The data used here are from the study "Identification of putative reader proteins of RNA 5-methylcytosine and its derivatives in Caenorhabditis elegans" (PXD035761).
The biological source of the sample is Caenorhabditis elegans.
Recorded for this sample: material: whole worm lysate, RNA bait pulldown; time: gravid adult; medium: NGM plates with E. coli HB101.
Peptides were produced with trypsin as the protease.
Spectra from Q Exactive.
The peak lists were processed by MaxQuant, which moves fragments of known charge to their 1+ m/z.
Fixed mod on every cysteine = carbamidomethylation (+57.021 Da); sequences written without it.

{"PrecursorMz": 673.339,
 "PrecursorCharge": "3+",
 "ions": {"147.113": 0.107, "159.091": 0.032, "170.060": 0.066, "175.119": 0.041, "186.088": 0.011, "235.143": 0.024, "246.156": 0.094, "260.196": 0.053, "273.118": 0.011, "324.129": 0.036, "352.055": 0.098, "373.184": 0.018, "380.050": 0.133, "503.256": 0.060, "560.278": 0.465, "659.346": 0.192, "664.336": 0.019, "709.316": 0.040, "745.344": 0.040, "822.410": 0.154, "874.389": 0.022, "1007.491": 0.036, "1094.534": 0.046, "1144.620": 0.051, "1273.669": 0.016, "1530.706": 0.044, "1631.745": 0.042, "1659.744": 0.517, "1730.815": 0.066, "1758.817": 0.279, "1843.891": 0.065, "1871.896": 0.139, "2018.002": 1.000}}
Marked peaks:
mz,ion
147.113,y1
260.196,y2
1144.620,y9
1273.669,y10
373.184,b3
745.344,b7
874.389,b8
709.316,b12 2+
1530.706,b13
1659.744,b14
1758.817,b15
1871.896,b16
1631.745,a14
1730.815,a15
1843.891,a16
2018.002,parent
Match: TRDIGSDEEREEIEVLK
Confidence in the match: almost certain
Next best: n/a
Modifications: none | Monoisotopic mass: 2016.9964 Da | Explained intensity: 62% | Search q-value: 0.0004 | Source protein: BUD13 homolog (bud-13, P30640) | Species: Caenorhabditis elegans